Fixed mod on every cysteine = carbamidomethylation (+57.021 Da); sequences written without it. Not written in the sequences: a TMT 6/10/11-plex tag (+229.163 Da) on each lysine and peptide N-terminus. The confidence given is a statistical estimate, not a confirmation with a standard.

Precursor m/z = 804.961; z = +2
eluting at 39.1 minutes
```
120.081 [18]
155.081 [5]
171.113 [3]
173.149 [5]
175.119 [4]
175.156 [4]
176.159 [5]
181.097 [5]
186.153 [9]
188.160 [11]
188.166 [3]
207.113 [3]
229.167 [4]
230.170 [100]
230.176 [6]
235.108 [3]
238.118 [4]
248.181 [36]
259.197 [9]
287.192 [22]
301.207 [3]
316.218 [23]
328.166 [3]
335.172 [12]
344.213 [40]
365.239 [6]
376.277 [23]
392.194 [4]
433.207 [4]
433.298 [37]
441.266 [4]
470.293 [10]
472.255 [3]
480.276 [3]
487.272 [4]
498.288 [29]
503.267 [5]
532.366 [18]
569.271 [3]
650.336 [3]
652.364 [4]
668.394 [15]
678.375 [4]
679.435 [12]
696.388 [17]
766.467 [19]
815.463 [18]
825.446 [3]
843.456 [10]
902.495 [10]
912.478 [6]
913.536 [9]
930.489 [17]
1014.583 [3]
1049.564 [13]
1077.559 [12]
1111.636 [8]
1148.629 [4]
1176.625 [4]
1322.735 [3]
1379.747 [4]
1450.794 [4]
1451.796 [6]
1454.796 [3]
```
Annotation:
120.081 Imm-F
155.081 int GP
207.113 int FS-28
230.170 tag ion
235.108 int FS
259.197 a(1)
287.192 b(1)
316.218 a(2)
344.213 b(2)
376.277 y(1)
433.207 int PTFS
433.298 y(2)
441.266 b(3)
470.293 a(4)
480.276 b(4)-18
498.288 b(4)
532.366 y(3)
668.394 a(6)
678.375 b(6)-18
679.435 y(4)
696.388 b(6)
766.467 y(5)
815.463 a(7)
825.446 b(7)-18
843.456 b(7)
902.495 a(8)
912.478 b(8)-18
913.536 y(6)
930.489 b(8)
1014.583 y(7)
1049.564 a(9)
1077.559 b(9)
1111.636 y(8)
1148.629 a(10)
1176.625 b(10)
1322.735 y(11)
Best hit: GGPGPTFSFVGK
Estimated confidence: high
PTMs: only the fixed ones
Calculated mass: 1607.9077 Da
Intensity explained: 76%
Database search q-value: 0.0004
Source protein: RCG51149 (Trir, A6IY38)
Residues: 104-115
Neutral mass: 1607.907 Da

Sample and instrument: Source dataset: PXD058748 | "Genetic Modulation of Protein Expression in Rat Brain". The sample analysed here came from Rattus norvegicus. Digestion: trypsin. The measurements used Orbitrap Fusion as the mass spectrometer and HCD for fragmentation.